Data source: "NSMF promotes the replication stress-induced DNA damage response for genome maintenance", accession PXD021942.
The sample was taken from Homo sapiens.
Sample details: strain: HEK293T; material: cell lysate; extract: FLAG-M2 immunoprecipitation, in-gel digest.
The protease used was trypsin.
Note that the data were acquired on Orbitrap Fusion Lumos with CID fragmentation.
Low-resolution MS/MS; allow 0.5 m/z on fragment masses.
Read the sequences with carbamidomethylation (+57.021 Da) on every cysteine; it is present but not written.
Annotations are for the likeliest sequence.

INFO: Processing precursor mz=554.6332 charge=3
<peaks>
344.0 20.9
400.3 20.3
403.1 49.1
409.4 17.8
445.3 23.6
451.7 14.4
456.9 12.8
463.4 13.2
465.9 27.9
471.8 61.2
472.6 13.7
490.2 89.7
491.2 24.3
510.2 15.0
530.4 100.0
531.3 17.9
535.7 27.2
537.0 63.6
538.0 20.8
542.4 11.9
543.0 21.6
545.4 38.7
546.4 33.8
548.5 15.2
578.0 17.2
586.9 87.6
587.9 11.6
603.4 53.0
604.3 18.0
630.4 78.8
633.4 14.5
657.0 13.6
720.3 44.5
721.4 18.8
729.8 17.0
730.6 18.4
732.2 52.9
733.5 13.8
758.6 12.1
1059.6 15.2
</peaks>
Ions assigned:
y4 403.1
y5 +S 490.2
y6 +L 603.4
y7 +E 732.2
y9(2+) +PL 471.8
b5 633.4
b6 +S 720.3
b7(2+) +P 409.4
b8(2+) +L 465.9
b9 +E 1059.6
b9(2+) 530.4
b10(2+) +L 586.9
b11(2+) +S 630.4
b13(2+) +AQ 729.8
b14(2+) +G 758.6
b7-H2O(2+) 400.3
b8-H2O(2+) 456.9
b10-H2O(2+) 578.0
b12-H2O(2+) 657.0
y5 iso1 491.2
y6 iso1 604.3
b6 iso1 721.4
Top hit: RVTFESPLELSAQGK (very strong)
Modifications: none
Elemental formula: C73H120N20O24
Error: -0.4 ppm
Share of listed intensity explained: 68%
Peptide ends: one end was not made by the enzyme
Order taken from the database: R1-E5, A12-Q13